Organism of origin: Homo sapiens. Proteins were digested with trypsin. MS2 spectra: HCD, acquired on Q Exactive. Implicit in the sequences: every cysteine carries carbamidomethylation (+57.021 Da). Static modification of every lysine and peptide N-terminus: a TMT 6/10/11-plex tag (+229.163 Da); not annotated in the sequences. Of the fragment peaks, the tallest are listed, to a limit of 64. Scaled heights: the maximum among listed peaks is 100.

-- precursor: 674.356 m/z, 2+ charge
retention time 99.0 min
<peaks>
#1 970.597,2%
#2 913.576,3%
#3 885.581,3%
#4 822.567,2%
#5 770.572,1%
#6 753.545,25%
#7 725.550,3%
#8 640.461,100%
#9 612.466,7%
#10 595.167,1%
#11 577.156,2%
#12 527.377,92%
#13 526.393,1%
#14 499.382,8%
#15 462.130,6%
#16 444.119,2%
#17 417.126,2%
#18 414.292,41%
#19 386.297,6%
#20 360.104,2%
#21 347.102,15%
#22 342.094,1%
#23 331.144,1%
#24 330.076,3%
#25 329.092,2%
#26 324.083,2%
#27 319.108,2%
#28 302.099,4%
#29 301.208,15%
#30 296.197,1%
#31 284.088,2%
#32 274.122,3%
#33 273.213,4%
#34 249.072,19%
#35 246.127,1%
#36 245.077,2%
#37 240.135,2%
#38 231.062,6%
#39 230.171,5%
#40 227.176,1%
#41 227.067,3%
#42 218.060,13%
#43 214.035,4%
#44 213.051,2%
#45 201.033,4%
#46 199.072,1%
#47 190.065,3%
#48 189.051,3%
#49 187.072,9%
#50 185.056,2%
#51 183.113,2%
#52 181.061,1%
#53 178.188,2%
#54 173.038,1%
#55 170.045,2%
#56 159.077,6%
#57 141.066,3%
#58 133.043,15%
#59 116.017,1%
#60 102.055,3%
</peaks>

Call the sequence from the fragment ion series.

The precursor ion (m/z 674.356, charge 2+) has a neutral mass of 1346.697 Da.

From the N-terminus, the b series, with one proton (1.007) as its origin:
b1 301.208: +300.201 = A with the terminal +229.16
b2 414.292: +113.084 = L/I
b3 527.377: +113.085 = L/I
b4 640.461: +113.084 = L/I
b5 753.545: +113.084 = L/I
b6 913.576: +160.031 = C(+57.02)
b7 970.597: +57.021 = G
Going from the last b ion to the whole peptide (MH+ minus water): 359.10 = residues not identified by this step

Putting the steps together: ALLLLCG<gap 359.10>. This is not a full sequence. Any L could be I.

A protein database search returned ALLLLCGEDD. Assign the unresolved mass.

359.10 = EDD (calculated 359.096)
Total: 1346.695 Da calculated, 1346.697 Da from the precursor.

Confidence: confident, 99%
Matched peaks: y2 249.072, y5 595.167, b1 301.208, b2 414.292, b3 527.377, b4 640.461, b5 753.545, b6 913.576, b7 970.597, y2-H2O 231.062, y3-H2O 360.104, y4-H2O 417.126, y5-H2O 577.156, a1 273.213, a2 386.297, a3 499.382, a4 612.466, a5 725.550, a6 885.581, int. GE-CO 159.077, int. GE 187.072, int. CG-CO 190.065, int. CG 218.060, int. ED-H2O 227.067, int. LL 227.176, int. ED 245.077, int. LC-CO 246.127, int. LC 274.122, int. GED-H2O 284.088, int. GED 302.099, int. CGE-H2O 329.092, int. LCG 331.144, int. CGE 347.102, int. CGED 462.130, imm. E 102.055, imm. C(cam) 133.043, cleaved tag 230.171